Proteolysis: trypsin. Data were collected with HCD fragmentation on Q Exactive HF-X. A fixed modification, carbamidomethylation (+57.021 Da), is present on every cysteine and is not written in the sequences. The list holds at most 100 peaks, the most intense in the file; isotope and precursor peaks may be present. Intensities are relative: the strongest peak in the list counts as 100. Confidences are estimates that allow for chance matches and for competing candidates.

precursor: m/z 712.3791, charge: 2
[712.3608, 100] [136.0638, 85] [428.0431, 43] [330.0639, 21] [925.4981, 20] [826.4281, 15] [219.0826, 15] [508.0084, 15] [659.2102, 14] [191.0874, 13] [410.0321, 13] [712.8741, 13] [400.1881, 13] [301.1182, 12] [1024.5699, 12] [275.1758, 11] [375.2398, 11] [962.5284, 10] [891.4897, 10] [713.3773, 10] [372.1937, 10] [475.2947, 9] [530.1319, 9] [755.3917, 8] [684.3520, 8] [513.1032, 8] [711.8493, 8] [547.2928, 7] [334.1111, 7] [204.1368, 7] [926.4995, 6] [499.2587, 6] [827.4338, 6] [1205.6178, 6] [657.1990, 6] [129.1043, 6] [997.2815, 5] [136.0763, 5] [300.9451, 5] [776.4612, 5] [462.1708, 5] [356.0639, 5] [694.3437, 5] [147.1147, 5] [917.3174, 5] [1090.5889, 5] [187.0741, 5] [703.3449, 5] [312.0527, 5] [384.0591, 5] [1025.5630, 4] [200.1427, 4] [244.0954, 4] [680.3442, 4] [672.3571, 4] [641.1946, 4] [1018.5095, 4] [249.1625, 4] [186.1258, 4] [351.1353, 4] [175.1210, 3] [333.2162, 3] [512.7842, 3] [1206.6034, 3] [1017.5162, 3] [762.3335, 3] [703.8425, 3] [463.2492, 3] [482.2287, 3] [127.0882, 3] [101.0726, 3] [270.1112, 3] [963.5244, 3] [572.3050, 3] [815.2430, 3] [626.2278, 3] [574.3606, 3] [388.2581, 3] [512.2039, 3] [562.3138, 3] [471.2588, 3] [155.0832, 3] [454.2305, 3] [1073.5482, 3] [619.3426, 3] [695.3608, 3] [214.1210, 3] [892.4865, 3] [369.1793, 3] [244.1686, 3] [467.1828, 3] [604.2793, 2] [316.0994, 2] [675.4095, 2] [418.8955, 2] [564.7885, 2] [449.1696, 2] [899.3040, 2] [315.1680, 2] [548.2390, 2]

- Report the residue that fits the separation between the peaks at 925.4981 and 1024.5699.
  Subtraction gives 99.0718, which matches the residue mass of valine (V) (99.0684).

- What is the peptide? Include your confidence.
  1. GENVVVAAHGN(+0.98)SLR (almost certain)

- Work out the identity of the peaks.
  175.1210 [y(1)] | 375.2398 [y(3)] | 547.2928 [y(5)] | 684.3520 [y(6)] | 755.3917 [y(7)] | 826.4281 [y(8)] | 925.4981 [y(9)] | 463.2492 [y(9)^2+] | 1024.5699 [y(10)] | 512.7842 [y(10)^2+] | 619.3426 [y(12)^2+] | 187.0741 [b(2)] | 301.1182 [b(3)] | 400.1881 [b(4)] | 499.2587 [b(5)] | 482.2287 [b(5)-17] | 372.1937 [a(4)] | 471.2588 [a(5)] | 827.4338 [y(8) M+1] | 926.4995 [y(9) M+1]

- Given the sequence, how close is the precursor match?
  By calculation the m/z is 712.3680, which means an error of +15.5 ppm.